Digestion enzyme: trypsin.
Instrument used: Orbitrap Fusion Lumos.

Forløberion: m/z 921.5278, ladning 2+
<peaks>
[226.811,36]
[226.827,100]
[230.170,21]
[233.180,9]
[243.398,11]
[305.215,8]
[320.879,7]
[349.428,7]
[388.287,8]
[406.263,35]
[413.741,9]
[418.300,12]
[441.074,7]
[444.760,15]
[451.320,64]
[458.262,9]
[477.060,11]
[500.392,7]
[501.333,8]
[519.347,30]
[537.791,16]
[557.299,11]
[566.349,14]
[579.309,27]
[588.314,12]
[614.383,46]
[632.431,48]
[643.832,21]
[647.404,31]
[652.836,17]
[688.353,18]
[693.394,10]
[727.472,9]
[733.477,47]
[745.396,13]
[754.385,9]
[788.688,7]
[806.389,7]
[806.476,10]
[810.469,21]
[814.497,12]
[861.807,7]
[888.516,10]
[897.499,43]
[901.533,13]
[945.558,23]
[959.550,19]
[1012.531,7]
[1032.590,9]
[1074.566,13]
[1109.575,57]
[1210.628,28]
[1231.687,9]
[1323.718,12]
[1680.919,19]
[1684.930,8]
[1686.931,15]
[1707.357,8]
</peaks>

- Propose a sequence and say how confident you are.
  - [+304.2071]-TLITPDSPFDK[+304.2071], high

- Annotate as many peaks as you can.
  451.32 y1 | 566.35 y2 | 810.47 y4 | 897.50 y5 | 1012.53 y6 | 1109.58 y7 | 1210.63 y8 | 1323.72 y9 | 406.26 b1 | 519.35 b2 | 632.43 b3 | 733.48 b4 | 945.56 b6 | 1032.59 b7 | 501.33 b2-H2O | 305.22 intact tag

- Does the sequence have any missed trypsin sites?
  Count: 0.

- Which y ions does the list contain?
  y1, y2, y4, y5, y6, y7, y8 and y9.

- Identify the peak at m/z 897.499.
  m/z: 897.499 | Ion: y5 | Description: the last 5 residues (SPFDK), charge 1+